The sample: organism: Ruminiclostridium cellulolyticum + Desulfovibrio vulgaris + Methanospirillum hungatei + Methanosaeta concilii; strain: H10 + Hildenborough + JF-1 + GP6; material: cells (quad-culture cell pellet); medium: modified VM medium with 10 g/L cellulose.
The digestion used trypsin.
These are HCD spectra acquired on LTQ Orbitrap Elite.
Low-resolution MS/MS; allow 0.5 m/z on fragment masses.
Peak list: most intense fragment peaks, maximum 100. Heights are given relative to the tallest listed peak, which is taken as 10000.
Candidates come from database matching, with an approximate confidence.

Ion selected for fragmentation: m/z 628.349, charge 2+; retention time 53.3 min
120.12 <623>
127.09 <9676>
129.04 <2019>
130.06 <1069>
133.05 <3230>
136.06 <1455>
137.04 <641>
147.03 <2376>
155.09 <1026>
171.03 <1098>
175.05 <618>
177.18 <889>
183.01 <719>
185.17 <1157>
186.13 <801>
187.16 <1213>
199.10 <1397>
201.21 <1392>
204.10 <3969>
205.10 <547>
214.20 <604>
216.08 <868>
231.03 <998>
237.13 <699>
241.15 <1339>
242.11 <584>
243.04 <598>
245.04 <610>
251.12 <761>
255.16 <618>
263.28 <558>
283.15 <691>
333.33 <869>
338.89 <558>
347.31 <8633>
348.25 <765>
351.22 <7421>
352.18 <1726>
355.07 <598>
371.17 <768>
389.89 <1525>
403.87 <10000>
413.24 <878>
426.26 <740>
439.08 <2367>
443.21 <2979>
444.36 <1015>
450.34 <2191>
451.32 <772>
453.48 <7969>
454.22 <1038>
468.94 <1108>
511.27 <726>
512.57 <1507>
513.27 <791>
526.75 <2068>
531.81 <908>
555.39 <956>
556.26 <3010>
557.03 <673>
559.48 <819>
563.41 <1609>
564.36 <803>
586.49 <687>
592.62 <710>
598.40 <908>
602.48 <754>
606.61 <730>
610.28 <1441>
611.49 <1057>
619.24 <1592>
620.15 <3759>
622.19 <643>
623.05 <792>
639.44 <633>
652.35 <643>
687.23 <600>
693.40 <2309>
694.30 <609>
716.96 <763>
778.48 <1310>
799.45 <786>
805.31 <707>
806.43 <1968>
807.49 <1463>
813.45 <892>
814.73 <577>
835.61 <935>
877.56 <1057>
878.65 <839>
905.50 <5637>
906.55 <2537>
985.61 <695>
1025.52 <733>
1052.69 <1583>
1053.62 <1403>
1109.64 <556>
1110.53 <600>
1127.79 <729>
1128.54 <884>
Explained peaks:
- y1 +K, 147.03
- y2 +G, 204.10
- y3 +F, 351.22
- y4 +V, 450.34
- y5 +L, 563.41
- y7 +LH, 813.45
- b2 +RG, 214.20
- b4 +ND, 443.21
- b5 +L, 556.26
- b6 +H, 693.40
- b6^2, 347.31
- b7 +L, 806.43
- b7^2, 403.87
- b8 +V, 905.50
- b8^2, 453.48
- b9 +F, 1052.69
- b10 +G, 1109.64
- y2-NH3, 187.16
- y9-NH3, 1025.52
- b4-NH3, 426.26
- a7, 778.48
- a8, 877.56
- a1 or y1-H2O, 129.04
- precursor-H2O^2, 619.24
- F immonium, 120.12
- y3 iso1, 352.18
- b4 iso1, 444.36
- y4 iso1, 451.32
- y5 iso1, 564.36
- b6 iso1, 694.30
- b8 iso1, 906.55
Sequence: RGNDLHLVFGK
Estimated confidence: almost certain, 99%
Modified residues: none | Formula: C56H90N18O15 | Monoisotopic mass: 1254.6833 Da | Intensity explained: 51% | Bond coverage: 8 of 10 | Species: Ruminiclostridium cellulolyticum | Observed mass: 1254.683 Da | Residues whose order the peaks leave open: R1-G2, N3-D4